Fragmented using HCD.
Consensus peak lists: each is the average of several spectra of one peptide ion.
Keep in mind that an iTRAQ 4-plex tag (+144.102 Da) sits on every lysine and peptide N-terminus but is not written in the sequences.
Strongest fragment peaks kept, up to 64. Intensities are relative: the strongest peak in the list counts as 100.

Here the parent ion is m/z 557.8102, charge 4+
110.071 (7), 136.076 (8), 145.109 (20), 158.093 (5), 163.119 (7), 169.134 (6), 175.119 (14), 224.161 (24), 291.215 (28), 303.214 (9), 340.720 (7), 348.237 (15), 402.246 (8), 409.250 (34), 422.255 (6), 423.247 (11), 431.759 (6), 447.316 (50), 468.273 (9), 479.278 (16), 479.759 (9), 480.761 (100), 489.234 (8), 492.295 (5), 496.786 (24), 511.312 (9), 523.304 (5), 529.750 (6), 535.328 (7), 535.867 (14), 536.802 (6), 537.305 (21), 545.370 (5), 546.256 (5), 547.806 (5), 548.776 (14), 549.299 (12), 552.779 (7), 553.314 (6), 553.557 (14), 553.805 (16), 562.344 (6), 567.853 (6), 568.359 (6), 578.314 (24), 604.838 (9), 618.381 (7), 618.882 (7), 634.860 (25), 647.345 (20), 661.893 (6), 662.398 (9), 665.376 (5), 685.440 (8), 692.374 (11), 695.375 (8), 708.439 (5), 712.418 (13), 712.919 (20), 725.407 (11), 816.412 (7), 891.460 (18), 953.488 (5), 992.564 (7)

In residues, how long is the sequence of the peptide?
14 residues.

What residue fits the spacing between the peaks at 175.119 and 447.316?
The residue matching the gap of 272.197 is lysine (K) with an iTRAQ 4-plex tag, residue mass 272.197.

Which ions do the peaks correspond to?
175.119 is y1 +R, 447.316 is y2 +K, 224.161 is y2^2, 562.344 is y3 +D, 725.407 is y4 +Y, 468.273 is y6^2 +PI, 992.564 is y7 +G, 496.786 is y7^2, 578.314 is y8^2 +Y, 634.860 is y9^2 +L, 692.374 is y10^2 +D, 545.370 is b2 +QK, 423.247 is b4^2 +YH, 480.761 is b5^2 +D, 537.305 is b6^2 +L, 647.345 is b8^2 +YG, 891.460 is b12^2, 158.093 is y1-17, 553.557 is precursor-17^4, 489.234 is int PIYD, 110.071 is H immonium, 136.076 is Y immonium, 145.109 is intact tag, 553.805 is precursor-17^4 iso1

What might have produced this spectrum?
QKYHDLYGPIYDKR 99%

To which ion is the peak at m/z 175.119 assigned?
The peak at m/z 175.119 is the ion y1, which here means the last residue (R), charge 1+.

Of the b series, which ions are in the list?
b2, b4, b5, b6, b8 and b12.